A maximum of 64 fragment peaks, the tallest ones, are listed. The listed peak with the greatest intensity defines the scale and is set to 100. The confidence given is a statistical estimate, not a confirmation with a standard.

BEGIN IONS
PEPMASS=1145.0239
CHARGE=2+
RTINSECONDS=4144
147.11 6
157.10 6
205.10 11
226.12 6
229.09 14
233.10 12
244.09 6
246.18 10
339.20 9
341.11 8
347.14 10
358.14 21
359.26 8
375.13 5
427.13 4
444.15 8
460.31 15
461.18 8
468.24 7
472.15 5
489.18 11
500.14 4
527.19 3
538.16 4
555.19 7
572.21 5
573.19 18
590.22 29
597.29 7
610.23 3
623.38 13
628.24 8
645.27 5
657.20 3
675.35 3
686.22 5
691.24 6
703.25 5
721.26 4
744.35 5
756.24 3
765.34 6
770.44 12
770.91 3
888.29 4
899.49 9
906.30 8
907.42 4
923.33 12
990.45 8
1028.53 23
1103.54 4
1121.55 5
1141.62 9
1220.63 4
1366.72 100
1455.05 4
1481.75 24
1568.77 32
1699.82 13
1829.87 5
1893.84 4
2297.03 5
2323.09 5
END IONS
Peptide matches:
1) TMNNEMSDPQIEEFYTIVK, probability 0.99
Modified residues: none
Chemical formula: C99H153N23O35S2
Precursor mass error: -0.4 ppm
Matched intensity: 79%
Bonds covered: 16 of 18
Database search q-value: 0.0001
Protein: DEAD-box ATP-dependent RNA helicase CshA (cshA, Q99SH6)
Residues: 205-223
Organism: Staphylococcus aureus
Order not fixed by the main ion series: T1-M2, P9-Q10
Peak assignments: 147.11 y(1), 205.10 a(2), 226.12 int(PQ), 229.09 int(NN), 233.10 b(2), 244.09 int(NE), 246.18 y(2), 339.20 int(PQI), 347.14 b(3), 358.14 int(NNE), 359.26 y(3), 375.13 int(NEM), 444.15 b(4)-NH3, 460.31 y(4), 461.18 b(4), 468.24 int(PQIE), 489.18 int(MNNE), 572.21 b(5)-H2O, 573.19 b(5)-NH3, 590.22 b(5), 597.29 int(PQIEE), 623.38 y(5), 675.35 y(11)-NH3 2+, 703.25 b(6)-H2O, 721.26 b(6), 744.35 int(PQIEEF), 770.44 y(6), 899.49 y(7), 906.30 b(8)-NH3, 923.33 b(8), 1028.53 y(8), 1141.62 y(9), 1366.72 y(11), 1481.75 y(12), 1568.77 y(13), 1699.82 y(14)

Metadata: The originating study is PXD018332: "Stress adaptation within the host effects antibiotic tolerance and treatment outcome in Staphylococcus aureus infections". The biological material was derived from Staphylococcus aureus. Conditions of this sample: extract: insoluble protein fraction, trypsin digest. Digest: trypsin. The measurements were made on Q Exactive.